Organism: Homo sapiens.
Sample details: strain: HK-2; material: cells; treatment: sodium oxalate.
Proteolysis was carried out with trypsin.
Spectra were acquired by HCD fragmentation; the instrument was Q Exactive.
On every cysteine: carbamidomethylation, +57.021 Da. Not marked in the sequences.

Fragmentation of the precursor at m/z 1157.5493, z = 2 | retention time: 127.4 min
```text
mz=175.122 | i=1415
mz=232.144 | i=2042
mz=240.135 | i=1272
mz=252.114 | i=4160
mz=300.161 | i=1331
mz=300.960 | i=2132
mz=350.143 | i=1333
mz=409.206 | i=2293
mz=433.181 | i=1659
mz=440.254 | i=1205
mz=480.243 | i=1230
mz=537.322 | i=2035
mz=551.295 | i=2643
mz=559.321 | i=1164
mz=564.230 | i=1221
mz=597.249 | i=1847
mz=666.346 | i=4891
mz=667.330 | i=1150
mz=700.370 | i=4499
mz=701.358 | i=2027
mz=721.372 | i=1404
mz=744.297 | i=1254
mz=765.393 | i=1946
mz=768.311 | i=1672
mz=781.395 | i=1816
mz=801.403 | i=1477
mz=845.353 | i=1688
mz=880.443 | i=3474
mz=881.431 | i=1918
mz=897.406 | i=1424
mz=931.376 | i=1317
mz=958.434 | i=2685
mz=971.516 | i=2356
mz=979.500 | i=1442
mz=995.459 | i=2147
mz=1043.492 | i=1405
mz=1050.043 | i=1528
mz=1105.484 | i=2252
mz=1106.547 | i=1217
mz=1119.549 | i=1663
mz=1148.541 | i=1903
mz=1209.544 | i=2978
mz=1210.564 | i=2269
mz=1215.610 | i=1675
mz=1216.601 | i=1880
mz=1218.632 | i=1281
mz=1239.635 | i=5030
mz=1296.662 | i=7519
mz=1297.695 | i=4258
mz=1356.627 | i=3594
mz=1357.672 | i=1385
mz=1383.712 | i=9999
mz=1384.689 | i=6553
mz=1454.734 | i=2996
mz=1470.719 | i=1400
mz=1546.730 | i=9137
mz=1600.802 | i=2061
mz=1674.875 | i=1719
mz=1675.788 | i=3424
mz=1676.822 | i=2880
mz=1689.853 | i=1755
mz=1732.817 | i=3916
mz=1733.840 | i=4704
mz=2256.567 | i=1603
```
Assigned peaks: b_2 at 252.114, y_3 at 409.206, y_4 at 480.243, b_6 at 744.297, b_7 at 845.353, b_8 at 958.434, b_9 at 1105.484, precursor-18^2 at 1148.541, y_11 at 1209.544, y_12 at 1356.627
Assignment: HNTEDFTLFTLDDVDAAFDK 0.90
Modifications: none
Precursor mass error: +17.4 ppm
Explained intensity: 15%
Bond coverage: 7 of 19
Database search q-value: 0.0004
Source protein: Cleavage and polyadenylation specificity factor subunit 2 (CPSF2, Q9P2I0)
Protein positions: 106-125
Organism: Homo sapiens